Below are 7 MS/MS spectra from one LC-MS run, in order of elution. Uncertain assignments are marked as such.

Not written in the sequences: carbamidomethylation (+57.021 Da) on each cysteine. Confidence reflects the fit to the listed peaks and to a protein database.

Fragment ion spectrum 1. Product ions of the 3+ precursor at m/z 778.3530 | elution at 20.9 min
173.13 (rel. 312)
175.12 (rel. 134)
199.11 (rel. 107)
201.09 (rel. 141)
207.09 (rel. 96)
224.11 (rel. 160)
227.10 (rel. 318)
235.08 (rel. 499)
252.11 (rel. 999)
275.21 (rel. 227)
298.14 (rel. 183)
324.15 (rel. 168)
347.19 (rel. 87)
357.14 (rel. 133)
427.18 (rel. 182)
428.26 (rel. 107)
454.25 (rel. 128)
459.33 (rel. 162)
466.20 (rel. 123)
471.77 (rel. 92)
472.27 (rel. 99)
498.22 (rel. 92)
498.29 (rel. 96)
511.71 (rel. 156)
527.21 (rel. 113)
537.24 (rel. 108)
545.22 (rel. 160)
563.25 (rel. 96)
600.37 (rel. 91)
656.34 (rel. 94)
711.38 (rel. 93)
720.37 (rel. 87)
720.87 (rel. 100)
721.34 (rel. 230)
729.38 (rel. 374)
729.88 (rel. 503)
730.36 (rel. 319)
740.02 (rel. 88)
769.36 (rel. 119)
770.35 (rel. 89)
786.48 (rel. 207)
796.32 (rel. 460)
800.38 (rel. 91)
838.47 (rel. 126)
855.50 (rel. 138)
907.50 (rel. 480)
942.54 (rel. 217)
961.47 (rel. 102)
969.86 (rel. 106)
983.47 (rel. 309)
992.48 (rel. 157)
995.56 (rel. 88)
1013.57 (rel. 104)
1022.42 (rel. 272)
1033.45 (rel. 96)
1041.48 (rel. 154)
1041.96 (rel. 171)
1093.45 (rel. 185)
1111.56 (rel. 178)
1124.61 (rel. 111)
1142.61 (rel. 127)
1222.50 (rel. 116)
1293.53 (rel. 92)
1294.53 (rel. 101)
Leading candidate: NHPGSDTSPEAEASS(+79.97)GGGGVALKK
Match confidence: highly likely, 85%
Lower-ranked matches: none found
Peak identities: 199.11 internal PE-CO | 201.09 internal EA | 224.11 a(2) | 227.10 internal PE | 235.08 b(2)-NH3 | 252.11 b(2) | 275.21 y(2) | 298.14 internal PEA | 357.14 internal PGSD | 427.18 internal PEAE | 428.26 y(10)-H3PO4²⁺ | 459.33 y(4) | 471.77 y(11)-H3PO4²⁺ | 472.27 y(11)-H3PO4²⁺ isotope | 498.22 internal PEAEA | 511.71 b(10)²⁺ | 545.22 internal PGSDTS | 786.48 y(9) | 796.32 b(8) | 855.50 y(10)-H3PO4 | 942.54 y(11)-H3PO4 | 992.48 y(22)-H3PO4²⁺ | 1013.57 y(12)-H3PO4 | 1022.42 b(10) | 1041.48 y(22)²⁺ | 1093.45 b(11) | 1111.56 y(12) | 1142.61 y(13)-H3PO4 | 1222.50 b(12) | 1293.53 b(13) | 1294.53 b(13) isotope

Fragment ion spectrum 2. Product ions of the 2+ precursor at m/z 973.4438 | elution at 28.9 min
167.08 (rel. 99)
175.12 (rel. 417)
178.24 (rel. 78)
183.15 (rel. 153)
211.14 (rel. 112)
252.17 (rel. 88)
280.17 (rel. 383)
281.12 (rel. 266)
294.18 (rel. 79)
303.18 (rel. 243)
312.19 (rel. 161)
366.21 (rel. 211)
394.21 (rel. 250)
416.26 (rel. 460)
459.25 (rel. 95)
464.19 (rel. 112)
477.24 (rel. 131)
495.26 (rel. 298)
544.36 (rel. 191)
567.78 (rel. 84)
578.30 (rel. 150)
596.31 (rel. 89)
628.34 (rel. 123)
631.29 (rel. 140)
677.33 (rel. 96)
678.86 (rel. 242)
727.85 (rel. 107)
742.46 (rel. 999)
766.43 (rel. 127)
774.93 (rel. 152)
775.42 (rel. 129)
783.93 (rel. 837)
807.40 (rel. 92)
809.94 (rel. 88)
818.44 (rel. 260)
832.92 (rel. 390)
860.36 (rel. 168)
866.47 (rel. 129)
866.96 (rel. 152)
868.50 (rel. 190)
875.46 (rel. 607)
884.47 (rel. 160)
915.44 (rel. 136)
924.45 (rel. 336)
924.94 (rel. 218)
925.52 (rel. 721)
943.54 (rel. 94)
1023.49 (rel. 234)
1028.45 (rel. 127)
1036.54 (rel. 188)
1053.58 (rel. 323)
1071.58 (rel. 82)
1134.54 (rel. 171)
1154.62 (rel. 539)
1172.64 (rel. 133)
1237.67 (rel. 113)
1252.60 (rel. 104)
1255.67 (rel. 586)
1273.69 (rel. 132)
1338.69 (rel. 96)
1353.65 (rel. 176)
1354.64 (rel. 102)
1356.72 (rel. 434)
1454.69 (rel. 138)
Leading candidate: GGS(+79.97)PLTTTQGGS(+79.97)PTKLQR
Match confidence: almost certain, 99%
Lower-ranked matches: none found
Peak identities: 175.12 y(1) | 183.15 internal PL-CO | 211.14 internal PL | 281.12 b(4)-H3PO4 | 294.18 internal PLT-H2O | 303.18 y(2) | 312.19 internal PLT | 394.21 b(5)-H3PO4 | 416.26 y(3) | 495.26 b(6)-H3PO4 | 544.36 y(4) | 596.31 b(7)-H3PO4 | 628.34 y(12)-H3PO4²⁺ | 677.33 y(12)²⁺ | 678.86 y(13)-H3PO4²⁺ | 727.85 y(13)²⁺ | 742.46 y(6) | 783.93 y(15)-H3PO4²⁺ | 832.92 y(15)²⁺ | 868.50 y(8)-H3PO4 | 924.45 p-H3PO4²⁺ | 925.52 y(9)-H3PO4 | 1023.49 y(9) | 1053.58 y(10)-H3PO4 | 1134.54 y(10)-NH3 | 1154.62 y(11)-H3PO4 | 1252.60 y(11) | 1255.67 y(12)-H3PO4 | 1353.65 y(12) | 1356.72 y(13)-H3PO4 | 1454.69 y(13)

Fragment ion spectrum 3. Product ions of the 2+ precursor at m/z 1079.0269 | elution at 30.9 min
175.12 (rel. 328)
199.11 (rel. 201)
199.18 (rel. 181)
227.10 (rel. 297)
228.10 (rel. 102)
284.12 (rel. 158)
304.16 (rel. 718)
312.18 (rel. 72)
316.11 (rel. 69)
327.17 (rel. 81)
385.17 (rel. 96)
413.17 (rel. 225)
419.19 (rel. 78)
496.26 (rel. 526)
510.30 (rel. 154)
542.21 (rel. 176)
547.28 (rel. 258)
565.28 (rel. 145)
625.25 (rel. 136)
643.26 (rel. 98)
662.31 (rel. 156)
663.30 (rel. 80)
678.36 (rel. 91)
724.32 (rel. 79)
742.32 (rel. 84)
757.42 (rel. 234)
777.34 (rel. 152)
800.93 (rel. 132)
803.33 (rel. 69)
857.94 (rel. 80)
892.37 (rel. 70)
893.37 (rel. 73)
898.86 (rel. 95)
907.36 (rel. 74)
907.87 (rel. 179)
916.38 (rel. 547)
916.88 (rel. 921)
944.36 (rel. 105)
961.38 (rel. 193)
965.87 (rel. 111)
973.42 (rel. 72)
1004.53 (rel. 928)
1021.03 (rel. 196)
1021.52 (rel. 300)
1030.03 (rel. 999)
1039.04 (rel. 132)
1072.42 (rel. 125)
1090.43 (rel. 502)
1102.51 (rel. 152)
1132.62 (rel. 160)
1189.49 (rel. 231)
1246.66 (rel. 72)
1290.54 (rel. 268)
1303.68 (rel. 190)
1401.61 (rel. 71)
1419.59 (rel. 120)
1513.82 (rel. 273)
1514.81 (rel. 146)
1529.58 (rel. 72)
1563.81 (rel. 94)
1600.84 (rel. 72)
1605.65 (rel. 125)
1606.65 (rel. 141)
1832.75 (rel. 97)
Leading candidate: ASSVNSPLGNKPQTLS(+79.97)PSHR
Match confidence: almost certain, 99%
Lower-ranked matches: none found
Peak identities: 175.12 y(1) | 228.10 b(3)-H2O | 312.18 y(2) | 327.17 b(4)-H2O | 496.26 y(4) | 510.30 internal PLGNK | 565.28 y(5)-H3PO4 | 678.36 y(6)-H3PO4 | 757.42 y(14)-H3PO4²⁺ | 800.93 y(15)-H3PO4²⁺ | 857.94 y(16)-H3PO4²⁺ | 1004.53 y(9)-H3PO4 | 1030.03 p-H3PO4²⁺ | 1102.51 y(9) | 1132.62 y(10)-H3PO4 | 1246.66 y(11)-H3PO4 | 1303.68 y(12)-H3PO4 | 1513.82 y(14)-H3PO4 | 1563.81 b(16)-H3PO4 | 1600.84 y(15)-H3PO4

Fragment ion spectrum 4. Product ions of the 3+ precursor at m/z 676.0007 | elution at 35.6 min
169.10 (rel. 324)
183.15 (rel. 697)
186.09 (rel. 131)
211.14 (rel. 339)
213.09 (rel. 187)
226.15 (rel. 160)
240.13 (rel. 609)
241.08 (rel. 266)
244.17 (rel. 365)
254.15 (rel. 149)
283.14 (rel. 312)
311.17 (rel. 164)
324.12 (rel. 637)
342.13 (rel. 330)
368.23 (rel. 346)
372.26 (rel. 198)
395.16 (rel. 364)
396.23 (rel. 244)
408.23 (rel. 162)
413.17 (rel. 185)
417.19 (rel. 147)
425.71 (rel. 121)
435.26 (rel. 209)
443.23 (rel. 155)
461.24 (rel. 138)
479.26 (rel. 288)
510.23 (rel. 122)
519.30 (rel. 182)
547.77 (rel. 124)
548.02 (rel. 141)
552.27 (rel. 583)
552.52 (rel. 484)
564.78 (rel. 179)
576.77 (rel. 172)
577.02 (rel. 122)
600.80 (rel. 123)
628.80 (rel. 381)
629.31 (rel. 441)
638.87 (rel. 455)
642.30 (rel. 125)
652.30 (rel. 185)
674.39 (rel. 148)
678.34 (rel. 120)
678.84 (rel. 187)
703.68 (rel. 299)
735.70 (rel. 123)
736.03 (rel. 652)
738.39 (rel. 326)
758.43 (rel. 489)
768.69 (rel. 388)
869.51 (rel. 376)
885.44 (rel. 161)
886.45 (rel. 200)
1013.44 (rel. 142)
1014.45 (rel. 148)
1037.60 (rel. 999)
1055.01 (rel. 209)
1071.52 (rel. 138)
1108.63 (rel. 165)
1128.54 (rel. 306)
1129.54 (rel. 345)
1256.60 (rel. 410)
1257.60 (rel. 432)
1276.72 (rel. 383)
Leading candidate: (+42.01)-S(+79.97)ETAPAAPAAPAPAEKTPVK
Match confidence: about even, 55%
Lower-ranked matches: (+42.01)-SET(+79.97)APAAPAAPAPAEKTPVK [less likely, 30%]
The site of the modification is ambiguous.
Peak identities for the first candidate: 240.13 internal APA | 241.08 b(2)-H3PO4 | 311.17 internal APAA | 342.13 b(3)-H3PO4 | 408.23 internal PAAPA | 413.17 b(4)-H3PO4 | 435.26 y(8)²⁺ | 479.26 internal PAAPAA | 519.30 y(10)²⁺ | 638.87 y(13)²⁺ | 652.30 b(7)-H3PO4 | 674.39 y(14)²⁺ | 758.43 y(16)²⁺ | 869.51 y(8) | 1037.60 y(10) | 1108.63 y(11) | 1276.72 y(13)

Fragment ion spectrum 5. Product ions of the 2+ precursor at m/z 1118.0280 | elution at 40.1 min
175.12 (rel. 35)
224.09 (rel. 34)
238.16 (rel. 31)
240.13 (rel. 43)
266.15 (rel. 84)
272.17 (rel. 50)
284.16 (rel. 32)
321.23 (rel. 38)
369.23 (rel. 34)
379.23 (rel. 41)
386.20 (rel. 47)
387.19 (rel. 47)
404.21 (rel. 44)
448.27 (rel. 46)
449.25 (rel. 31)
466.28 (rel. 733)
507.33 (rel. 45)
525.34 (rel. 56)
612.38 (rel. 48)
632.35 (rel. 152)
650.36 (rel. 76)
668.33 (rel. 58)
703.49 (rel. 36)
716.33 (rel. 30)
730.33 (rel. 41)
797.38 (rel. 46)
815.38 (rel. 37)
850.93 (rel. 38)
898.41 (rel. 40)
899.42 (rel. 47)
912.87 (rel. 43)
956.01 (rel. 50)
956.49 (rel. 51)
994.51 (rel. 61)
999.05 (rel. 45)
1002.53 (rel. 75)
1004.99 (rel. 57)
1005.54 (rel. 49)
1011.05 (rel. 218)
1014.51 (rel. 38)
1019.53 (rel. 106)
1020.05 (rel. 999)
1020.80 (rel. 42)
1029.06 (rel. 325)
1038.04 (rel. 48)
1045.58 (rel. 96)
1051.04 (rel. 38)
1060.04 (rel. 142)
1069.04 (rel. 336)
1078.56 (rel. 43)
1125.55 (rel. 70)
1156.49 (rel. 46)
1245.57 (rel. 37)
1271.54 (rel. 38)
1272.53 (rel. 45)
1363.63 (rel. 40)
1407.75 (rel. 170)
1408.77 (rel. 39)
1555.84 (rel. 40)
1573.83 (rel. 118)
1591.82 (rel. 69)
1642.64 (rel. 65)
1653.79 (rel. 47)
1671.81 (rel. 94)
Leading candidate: KPLSVSPS(+79.97)TDGLRSPS(+79.97)PPPR
Match confidence: less likely, 25%
Lower-ranked matches: KPLSVSPSTDGLRS(+79.97)PS(+79.97)PPPR [less likely, 20%]; KPLSVSPST(+79.97)DGLRSPS(+79.97)PPPR [less likely, 15%]; KPLSVSPS(+79.97)TDGLRS(+79.97)PSPPPR [less likely, 10%]
The site of the modification is ambiguous.
Peak identities for the first candidate: 175.12 y(1) | 266.15 internal VSP-H2O | 272.17 y(2) | 284.16 internal VSP | 321.23 b(3)-H2O | 369.23 y(3) | 387.19 internal TDGL | 448.27 y(4)-H2O | 449.25 y(4)-NH3 | 466.28 y(4) | 507.33 b(5)-H2O | 525.34 b(5) | 612.38 b(6) | 632.35 y(6)-H3PO4 | 730.33 y(6) | 994.51 b(10)-H3PO4 | 1004.99 y(19)-H3PO4²⁺ | 1045.58 y(10)-H3PO4 | 1069.04 p-H3PO4²⁺ | 1125.55 y(10)-H2O | 1245.57 b(12)-NH3 | 1407.75 b(14)-H3PO4 | 1671.81 b(16)-H3PO4

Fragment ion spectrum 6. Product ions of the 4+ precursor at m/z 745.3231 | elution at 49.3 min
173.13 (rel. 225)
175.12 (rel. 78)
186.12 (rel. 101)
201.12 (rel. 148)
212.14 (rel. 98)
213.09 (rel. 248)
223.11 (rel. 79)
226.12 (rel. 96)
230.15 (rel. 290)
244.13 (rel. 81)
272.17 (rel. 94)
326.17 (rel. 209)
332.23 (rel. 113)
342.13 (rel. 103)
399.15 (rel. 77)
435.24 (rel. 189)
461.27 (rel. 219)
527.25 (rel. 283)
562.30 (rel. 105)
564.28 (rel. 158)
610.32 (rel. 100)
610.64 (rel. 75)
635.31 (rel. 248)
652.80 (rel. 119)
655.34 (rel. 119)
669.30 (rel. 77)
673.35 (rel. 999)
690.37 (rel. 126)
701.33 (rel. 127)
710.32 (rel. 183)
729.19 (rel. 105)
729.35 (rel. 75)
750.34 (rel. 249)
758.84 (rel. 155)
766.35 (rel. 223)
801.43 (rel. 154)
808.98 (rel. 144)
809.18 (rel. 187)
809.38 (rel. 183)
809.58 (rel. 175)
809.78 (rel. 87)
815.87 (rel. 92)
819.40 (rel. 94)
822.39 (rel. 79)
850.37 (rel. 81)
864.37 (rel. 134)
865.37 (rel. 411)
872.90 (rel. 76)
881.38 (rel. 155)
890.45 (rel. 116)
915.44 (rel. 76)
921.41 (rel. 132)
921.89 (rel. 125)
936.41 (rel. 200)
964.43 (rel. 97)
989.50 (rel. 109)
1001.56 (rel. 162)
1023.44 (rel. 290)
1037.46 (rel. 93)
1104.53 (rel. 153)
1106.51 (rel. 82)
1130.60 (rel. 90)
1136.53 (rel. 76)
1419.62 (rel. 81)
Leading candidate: DPGGRGEPDPERSS(+79.97)PPMLSADDAEYPR
Match confidence: more likely than not, 80%
Lower-ranked matches: DPGGRGEPDPERS(+79.97)SPPMLSADDAEYPR [less likely, 15%]
The site of the modification is ambiguous.
Peak identities for the first candidate: 175.12 y(1) | 213.09 b(2) | 272.17 y(2) | 342.13 internal EPD | 399.15 internal GEPD | 435.24 y(3) | 564.28 y(4) | 635.31 y(5) | 669.30 b(7) | 710.32 b(14)-H3PO4²⁺ | 750.34 y(6) | 758.84 b(15)-H3PO4²⁺ | 766.35 b(8) | 865.37 y(7) | 872.90 b(17)-H3PO4²⁺ | 881.38 b(9) | 921.89 b(17)²⁺ | 936.41 y(8) | 1023.44 y(9) | 1106.51 y(20)-H3PO4²⁺ | 1136.53 y(10) | 1419.62 b(14)-H3PO4

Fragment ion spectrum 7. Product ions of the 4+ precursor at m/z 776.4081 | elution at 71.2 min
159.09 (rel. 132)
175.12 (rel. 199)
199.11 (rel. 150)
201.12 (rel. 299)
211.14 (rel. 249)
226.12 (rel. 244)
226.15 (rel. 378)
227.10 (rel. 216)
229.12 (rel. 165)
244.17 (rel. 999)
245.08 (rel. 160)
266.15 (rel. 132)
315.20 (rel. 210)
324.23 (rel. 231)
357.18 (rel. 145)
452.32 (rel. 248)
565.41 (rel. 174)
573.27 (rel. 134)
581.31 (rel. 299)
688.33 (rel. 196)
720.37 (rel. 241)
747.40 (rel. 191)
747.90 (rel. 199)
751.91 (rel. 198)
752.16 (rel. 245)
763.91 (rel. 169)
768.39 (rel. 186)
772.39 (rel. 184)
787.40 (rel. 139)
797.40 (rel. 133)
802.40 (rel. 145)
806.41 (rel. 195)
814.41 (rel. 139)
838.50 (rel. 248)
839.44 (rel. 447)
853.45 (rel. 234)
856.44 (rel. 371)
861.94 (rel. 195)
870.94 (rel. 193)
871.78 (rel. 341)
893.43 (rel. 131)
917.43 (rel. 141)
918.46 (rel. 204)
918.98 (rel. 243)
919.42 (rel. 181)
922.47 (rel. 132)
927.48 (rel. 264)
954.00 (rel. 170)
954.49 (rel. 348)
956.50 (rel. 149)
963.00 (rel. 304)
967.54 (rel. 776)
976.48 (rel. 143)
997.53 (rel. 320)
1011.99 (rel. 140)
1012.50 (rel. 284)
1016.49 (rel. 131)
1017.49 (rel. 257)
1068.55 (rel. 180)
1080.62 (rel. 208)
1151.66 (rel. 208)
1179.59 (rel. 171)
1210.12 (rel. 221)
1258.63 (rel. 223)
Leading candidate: KPLLLSADELALETRPAEKEDTS(+79.97)SLAPK
Match confidence: less likely, 25%
Lower-ranked matches: KPLLLSADELALETRPAEKEDTSS(+79.97)LAPK [less likely, 20%]; KPLLLSADELALETRPAEKEDT(+79.97)SSLAPK [less likely, 20%]; KPLLLSADELALET(+79.97)RPAEKEDTSSLAPK [less likely, 20%]
The site of the modification is ambiguous.
Peak identities for the first candidate: 226.15 b(2) | 244.17 y(2) | 315.20 y(3) | 324.23 internal PLL | 452.32 b(4) | 565.41 b(5) | 751.91 p-H3PO4⁴⁺ | 752.16 p-H3PO4⁴⁺ isotope | 806.41 y(15)-H3PO4²⁺ | 838.50 b(8) | 870.94 y(16)-H3PO4²⁺ | 927.48 y(17)-H3PO4²⁺ | 963.00 y(18)-H3PO4²⁺ | 967.54 b(9) | 976.48 y(17)²⁺ | 1011.99 y(18)²⁺ | 1012.50 y(18)²⁺ isotope | 1068.55 y(19)²⁺ | 1080.62 b(10) | 1151.66 b(11)

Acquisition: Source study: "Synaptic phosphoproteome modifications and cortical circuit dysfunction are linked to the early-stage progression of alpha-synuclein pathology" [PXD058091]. Species sampled: Mus musculus. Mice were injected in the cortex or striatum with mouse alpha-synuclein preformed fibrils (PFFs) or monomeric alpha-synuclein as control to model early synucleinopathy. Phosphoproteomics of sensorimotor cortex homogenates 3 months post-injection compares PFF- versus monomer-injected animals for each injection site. Conditions of this sample: strain: C57; material: sensorimotor cortex homogenate; treatment: alpha-synuclein preformed fibrils; time: 3 months post-injection; extract: phosphopeptide enrichment (PolyMAC). The sample was digested using trypsin. Spectra were recorded on Orbitrap Fusion Lumos using HCD fragmentation.